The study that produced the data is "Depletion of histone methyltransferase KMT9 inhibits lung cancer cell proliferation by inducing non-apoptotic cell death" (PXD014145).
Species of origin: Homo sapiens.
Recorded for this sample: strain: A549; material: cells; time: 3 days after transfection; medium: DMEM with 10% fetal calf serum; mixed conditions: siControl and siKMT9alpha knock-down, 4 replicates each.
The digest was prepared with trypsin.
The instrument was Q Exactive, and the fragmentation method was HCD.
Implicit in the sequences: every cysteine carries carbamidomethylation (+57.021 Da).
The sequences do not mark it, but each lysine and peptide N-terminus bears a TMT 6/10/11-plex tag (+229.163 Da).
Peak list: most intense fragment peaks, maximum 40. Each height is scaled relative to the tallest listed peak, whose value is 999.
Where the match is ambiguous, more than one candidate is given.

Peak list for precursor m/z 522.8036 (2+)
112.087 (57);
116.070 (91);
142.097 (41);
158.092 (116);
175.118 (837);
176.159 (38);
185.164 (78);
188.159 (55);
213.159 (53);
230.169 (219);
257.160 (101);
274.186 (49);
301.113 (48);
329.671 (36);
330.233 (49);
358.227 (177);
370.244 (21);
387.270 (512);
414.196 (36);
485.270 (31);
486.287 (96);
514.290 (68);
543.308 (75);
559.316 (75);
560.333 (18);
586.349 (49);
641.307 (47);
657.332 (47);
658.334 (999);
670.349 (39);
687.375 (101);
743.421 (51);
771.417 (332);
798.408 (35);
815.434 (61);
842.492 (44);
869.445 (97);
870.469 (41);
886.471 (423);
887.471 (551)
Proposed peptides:
#1 QQGDLVR, 0.99
Mods: only the fixed ones | Elemental formula: C41[13C]4H78N13[15N]O14 | Theoretical neutral mass: 1043.5926 Da | Mass error: -0.0 ppm | Explained intensity: 72% | Bond coverage: 6 of 6 | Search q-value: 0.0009 | Protein: Glycine--tRNA ligase (GARS1, P41250) | Species: Homo sapiens | Order not fixed by the main ion series: none
Annotation: 112.087 (immonium R-NH3); 158.092 (y1-NH3); 175.118 (y1); 185.164 (int LV-CO); 213.159 (int LV); 230.169 (intact tag); 257.160 (y2-NH3); 274.186 (y2); 301.113 (int QGD); 330.233 (a1); 358.227 (b1); 370.244 (y3-NH3); 387.270 (y3); 414.196 (int QGDL); 485.270 (y4-NH3); 486.287 (b2); 514.290 (p-NH3 2+); 543.308 (b3); 559.316 (y5); 641.307 (b4-NH3); 658.334 (b4); 670.349 (y6-NH3); 687.375 (y6); 743.421 (a5); 771.417 (b5)